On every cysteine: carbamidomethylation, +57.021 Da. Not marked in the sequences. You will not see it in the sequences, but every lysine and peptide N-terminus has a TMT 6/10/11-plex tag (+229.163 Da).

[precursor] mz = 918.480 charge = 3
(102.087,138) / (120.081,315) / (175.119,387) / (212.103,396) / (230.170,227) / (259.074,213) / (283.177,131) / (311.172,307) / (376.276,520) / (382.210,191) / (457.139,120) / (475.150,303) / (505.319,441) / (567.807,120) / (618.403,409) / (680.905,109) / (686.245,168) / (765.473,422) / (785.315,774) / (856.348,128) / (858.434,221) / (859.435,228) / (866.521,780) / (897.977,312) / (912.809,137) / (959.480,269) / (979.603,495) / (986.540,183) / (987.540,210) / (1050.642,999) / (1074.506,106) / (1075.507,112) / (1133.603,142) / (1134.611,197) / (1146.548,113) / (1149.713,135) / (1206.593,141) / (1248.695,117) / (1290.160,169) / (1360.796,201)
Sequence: IGQESLEFILVQADTPSSPSIDR, carrying a sodium ion in place of a proton (+21.982 Da) at an undetermined site [0.40] / anything else [0.60]
Neutral mass: 2752.418 Da
Peak annotations:
175.119 → y1
120.081 → F immonium
959.480 → y9
859.435 → y8 13C
230.170 → cleaved tag
858.434 → y8
987.540 → b7 13C
1134.611 → b8 13C
986.540 → b7
1133.603 → b8
912.809 → prec-NH3^3

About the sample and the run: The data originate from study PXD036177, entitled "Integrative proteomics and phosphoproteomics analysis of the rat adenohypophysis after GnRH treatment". Sample source (organism): Rattus norvegicus. Proteins were proteolysed with trypsin. Peptides were fragmented with HCD and the spectra were recorded on Q Exactive HF.